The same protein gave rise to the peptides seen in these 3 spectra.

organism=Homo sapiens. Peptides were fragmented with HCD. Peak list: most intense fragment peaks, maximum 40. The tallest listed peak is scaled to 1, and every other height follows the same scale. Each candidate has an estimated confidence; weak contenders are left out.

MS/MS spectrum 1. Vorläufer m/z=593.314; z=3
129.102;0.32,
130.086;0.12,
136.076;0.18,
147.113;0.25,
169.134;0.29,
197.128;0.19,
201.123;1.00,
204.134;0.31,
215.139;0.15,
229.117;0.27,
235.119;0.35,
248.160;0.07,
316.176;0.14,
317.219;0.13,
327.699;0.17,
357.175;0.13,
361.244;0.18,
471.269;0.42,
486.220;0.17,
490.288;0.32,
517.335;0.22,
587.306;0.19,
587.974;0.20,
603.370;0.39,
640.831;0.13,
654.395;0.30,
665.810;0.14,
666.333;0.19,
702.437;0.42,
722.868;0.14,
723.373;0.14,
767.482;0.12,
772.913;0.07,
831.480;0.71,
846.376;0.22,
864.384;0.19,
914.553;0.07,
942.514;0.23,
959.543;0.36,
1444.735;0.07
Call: HPVTAENDFLHSLLGK - confident
Peak labels: 129.102 is y1-H2O, 130.086 is y1-NH3, 147.113 is y1, 204.134 is y2, 235.119 is b2, 316.176 is b3-H2O, 317.219 is y3, 327.699 is y6^2, 517.335 is y5, 587.306 is prec-H2O^3, 654.395 is y6, 665.810 is b12-H2O^2, 722.868 is y13^2, 723.373 is y13^2 M+1, 767.482 is y7, 846.376 is b8-H2O, 864.384 is b8, 914.553 is y8, 1444.735 is y13

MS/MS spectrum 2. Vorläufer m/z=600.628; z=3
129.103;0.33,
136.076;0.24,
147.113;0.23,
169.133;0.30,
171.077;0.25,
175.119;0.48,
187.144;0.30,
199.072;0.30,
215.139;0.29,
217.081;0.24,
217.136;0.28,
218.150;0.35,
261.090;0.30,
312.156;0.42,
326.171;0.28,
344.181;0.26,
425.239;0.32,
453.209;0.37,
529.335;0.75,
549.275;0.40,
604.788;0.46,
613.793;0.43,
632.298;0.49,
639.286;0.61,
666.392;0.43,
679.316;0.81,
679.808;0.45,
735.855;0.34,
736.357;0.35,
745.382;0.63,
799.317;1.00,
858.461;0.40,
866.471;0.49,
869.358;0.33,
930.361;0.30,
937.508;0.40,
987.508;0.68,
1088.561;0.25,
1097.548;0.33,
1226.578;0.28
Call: ESILMEC[Carbamidomethyl]AAEHPTIAK - confident
Peak labels: 129.103 is y1-H2O, 147.113 is y1, 187.144 is internal TI-CO, 199.072 is b2-H2O, 215.139 is internal TI, 217.081 is b2, 218.150 is y2, 261.090 is internal ME, 312.156 is b3-H2O, 425.239 is b4-H2O, 529.335 is y5, 549.275 is y10^2, 604.788 is y11-H2O^2, 613.793 is y11^2, 666.392 is y6, 679.316 is y12^2, 735.855 is y13^2, 736.357 is y13^2 M+1, 866.471 is y8, 937.508 is y9, 1097.548 is y10, 1226.578 is y11

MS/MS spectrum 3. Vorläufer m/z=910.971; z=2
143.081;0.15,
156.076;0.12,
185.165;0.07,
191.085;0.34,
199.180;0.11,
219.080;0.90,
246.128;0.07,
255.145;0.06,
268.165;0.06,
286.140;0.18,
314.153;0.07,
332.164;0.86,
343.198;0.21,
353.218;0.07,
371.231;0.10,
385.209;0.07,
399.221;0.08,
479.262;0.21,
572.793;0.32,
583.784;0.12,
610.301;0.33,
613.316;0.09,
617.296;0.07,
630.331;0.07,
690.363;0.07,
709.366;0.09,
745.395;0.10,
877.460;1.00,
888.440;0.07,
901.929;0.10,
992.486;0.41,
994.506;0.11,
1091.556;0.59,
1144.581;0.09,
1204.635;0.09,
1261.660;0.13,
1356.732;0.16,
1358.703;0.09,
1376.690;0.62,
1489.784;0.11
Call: SMLLN[Deamidated]GIVDPAVMGGFAK - confident
Peak labels: 191.085 is a2, 219.080 is b2, 268.165 is internal PAV, 286.140 is internal LN[Deamidated]G, 314.153 is b3-H2O, 332.164 is b3, 385.209 is internal N[Deamidated]GIV, 399.221 is internal LLN[Deamidated]G, 479.262 is y5, 610.301 is y6, 617.296 is b6, 709.366 is y7, 745.395 is y15^2, 877.460 is y9, 992.486 is y10, 1091.556 is y11, 1204.635 is y12, 1261.660 is y13, 1376.690 is y14, 1489.784 is y15

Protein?
Dedicator of cytokinesis protein 2 (DOCK2, Q92608).